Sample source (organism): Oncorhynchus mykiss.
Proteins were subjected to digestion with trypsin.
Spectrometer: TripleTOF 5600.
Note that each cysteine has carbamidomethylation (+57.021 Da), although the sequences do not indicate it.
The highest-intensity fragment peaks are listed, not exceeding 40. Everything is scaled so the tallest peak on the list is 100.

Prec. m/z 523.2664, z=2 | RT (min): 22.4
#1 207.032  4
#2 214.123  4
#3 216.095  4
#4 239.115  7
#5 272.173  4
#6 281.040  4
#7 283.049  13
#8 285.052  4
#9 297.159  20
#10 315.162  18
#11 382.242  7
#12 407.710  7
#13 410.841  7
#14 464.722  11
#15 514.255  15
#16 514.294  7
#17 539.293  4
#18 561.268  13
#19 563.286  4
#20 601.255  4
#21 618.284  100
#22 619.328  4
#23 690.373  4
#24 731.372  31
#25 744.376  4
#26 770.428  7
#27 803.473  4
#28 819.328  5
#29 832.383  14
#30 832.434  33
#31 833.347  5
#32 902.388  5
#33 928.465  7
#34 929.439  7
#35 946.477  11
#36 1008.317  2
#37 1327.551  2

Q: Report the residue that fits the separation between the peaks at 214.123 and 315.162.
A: The two peaks differ by 101.039; this matches threonine (T), residue mass 101.048.

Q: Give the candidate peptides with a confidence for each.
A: VNTLGGEAER
Confidence: 99%
Could also be: none close

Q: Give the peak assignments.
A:
y6	618.28
y8	832.43
y7	731.37
b3-H2O	297.16
b3	315.16
precursor-H2O²⁺	514.26
y5	561.27
y9	946.48
y9-H2O²⁺	464.72
y8-H2O²⁺	407.71
y9-H2O	928.47
y9-NH3	929.44
b2	214.12
y6-NH3	601.26

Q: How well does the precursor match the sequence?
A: -1.7 ppm, based on a calculated m/z of 523.2673.

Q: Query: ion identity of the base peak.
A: What appears at m/z 618.284 is y6, namely the last 6 residues (GGEAER), charge 1+.

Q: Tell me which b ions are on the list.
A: b2 and b3.

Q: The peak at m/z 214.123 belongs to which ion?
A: m/z 214.123 represents b2, namely the first 2 residues (VN), charge 1+.